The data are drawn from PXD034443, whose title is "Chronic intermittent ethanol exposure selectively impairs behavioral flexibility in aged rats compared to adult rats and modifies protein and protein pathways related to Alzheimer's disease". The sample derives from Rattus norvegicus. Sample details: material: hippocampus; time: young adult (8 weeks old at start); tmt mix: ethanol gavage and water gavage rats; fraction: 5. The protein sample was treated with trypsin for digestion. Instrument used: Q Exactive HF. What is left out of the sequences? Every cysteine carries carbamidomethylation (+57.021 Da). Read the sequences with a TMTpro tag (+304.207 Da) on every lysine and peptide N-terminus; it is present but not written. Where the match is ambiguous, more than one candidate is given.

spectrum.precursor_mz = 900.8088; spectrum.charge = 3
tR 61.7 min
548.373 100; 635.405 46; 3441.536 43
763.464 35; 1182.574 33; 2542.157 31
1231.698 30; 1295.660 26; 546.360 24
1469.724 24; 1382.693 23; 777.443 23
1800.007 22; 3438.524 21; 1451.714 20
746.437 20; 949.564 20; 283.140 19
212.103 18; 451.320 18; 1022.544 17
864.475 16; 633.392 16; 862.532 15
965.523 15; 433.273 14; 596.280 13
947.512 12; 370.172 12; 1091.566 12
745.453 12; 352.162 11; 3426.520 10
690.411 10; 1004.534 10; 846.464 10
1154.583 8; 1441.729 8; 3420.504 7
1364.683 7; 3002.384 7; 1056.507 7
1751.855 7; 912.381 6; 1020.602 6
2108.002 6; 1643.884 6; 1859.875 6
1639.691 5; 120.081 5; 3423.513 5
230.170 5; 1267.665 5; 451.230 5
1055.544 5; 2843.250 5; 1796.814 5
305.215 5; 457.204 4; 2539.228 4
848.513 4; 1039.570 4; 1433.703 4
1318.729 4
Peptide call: QISGSSTGCLSSPNASVQSPK
Assignment confidence: very strong
PTMs: only the fixed ones
Error: +0.0 ppm
Matched intensity: 72%
Cleavages seen: 19 of 20
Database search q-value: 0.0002
Observed mass: 2699.405 Da
Peaks accounted for: 212.103: internal-PN; 283.140: internal-PNA; 305.215: intact tag; 370.172: internal-SPNA; 433.273: b1; 451.320: y1; 546.360: b2; 548.373: y2; 633.392: b3; 635.405: y3; 690.411: b4; 745.453: y4-H2O; 746.437: y4-NH3; 763.464: y4; 777.443: b5; 846.464: b6-H2O; 862.532: y5; 864.475: b6; 947.512: b7-H2O; 949.564: y6; 965.523: b7; 1004.534: b8-H2O; 1020.602: y7; 1022.544: b8; 1154.583: a9; 1182.574: b9; 1231.698: y9; 1267.665: a10; 1295.660: b10; 1318.729: y10; 1364.683: b11-H2O; 1382.693: b11; 1441.729: a12; 1451.714: b12-H2O; 1469.724: b12; 1751.855: b15